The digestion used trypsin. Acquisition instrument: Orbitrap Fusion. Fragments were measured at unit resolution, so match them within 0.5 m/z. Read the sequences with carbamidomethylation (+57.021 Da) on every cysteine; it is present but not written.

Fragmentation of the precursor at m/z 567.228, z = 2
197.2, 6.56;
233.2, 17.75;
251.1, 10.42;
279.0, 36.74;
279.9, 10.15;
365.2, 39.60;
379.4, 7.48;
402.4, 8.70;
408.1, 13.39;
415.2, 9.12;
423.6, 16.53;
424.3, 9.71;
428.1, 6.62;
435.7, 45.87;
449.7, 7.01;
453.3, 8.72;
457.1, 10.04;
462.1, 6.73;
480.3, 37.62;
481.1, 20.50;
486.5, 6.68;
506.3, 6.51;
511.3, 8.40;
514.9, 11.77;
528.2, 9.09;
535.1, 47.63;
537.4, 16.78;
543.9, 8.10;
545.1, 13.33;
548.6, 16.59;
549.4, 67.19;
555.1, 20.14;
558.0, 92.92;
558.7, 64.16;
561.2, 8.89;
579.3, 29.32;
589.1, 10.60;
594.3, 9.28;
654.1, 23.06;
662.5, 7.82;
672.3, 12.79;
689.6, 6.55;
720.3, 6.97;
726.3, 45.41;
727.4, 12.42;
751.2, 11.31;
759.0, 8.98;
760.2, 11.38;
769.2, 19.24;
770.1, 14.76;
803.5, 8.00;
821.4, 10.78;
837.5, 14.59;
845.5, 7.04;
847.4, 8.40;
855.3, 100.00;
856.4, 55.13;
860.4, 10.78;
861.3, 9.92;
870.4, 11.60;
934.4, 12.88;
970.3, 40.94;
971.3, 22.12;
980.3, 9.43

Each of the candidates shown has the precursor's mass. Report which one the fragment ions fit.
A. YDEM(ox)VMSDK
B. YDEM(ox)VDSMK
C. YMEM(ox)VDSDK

Candidate B: YDEM(ox)VDSMK. b and y ions matched in the spectrum: 10 for A, 12 for B and 2 for C.

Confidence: very strong
Labelled peaks: 365.2 = y3, 480.3 = y4, 579.3 = y5, 726.3 = y6, 855.3 = y7, 428.1 = y7++, 970.3 = y8, 279.0 = b2, 408.1 = b3, 555.1 = b4, 654.1 = b5, 769.2 = b6, 462.1 = y4-H2O, 561.2 = y5-H2O, 751.2 = b6-H2O, 251.1 = a2, 558.0 = parent-H2O++, 727.4 = y6 iso1, 971.3 = y8 iso1